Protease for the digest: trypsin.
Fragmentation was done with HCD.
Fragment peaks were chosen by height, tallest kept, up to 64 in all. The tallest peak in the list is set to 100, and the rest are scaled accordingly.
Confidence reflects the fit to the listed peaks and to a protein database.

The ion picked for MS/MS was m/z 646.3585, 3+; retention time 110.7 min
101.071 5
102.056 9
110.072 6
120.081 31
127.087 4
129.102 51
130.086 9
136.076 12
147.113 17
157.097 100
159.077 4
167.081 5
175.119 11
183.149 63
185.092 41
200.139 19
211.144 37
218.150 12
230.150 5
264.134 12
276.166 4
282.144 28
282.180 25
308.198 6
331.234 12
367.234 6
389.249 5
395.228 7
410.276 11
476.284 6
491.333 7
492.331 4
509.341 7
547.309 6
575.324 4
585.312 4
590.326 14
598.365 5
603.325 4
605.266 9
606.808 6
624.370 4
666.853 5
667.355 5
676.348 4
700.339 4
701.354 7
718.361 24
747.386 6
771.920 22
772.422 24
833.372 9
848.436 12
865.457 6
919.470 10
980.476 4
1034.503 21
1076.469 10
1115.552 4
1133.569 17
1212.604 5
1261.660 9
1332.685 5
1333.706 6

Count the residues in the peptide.
The peptide is 19 residues long.

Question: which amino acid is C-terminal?
Residue: lysine (K).

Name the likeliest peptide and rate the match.
SPPIPLAKVDATAETDLAK
Confidence: near certain

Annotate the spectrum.
- 102.056: immonium E
- 129.102: y1-H2O
- 130.086: y1-NH3
- 147.113: y1
- 157.097: a2
- 167.081: b2-H2O
- 183.149: internal PI-CO
- 185.092: b2
- 200.139: y2-H2O
- 211.144: internal PI
- 218.150: y2
- 264.134: b3-H2O
- 282.144: b3
- 282.180: internal PLA
- 308.198: internal PPI
- 331.234: y3
- 367.234: a4
- 395.228: b4
- 410.276: internal PLAK
- 509.341: internal PLAKV
- 547.309: y5
- 624.370: internal PLAKVD
- 666.853: y13++
- 667.355: y13++ M+1
- 676.348: y6
- 747.386: y7
- 771.920: y15++
- 772.422: y15++ M+1
- 848.436: y8
- 919.470: y9
- 1034.503: y10
- 1115.552: y11-H2O
- 1133.569: y11
- 1261.660: y12

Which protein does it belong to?
Protein disulfide-isomerase A4 (PDIA4, P13667), residues 227 to 245.

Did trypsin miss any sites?
The number of missed sites is 1: after K8.

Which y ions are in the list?
y1, y2, y3, y5, y6, y7, y8, y9, y10, y11, y12, y13 and y15.

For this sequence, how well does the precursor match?
Theoretical m/z 646.3578; mass error +1.0 ppm.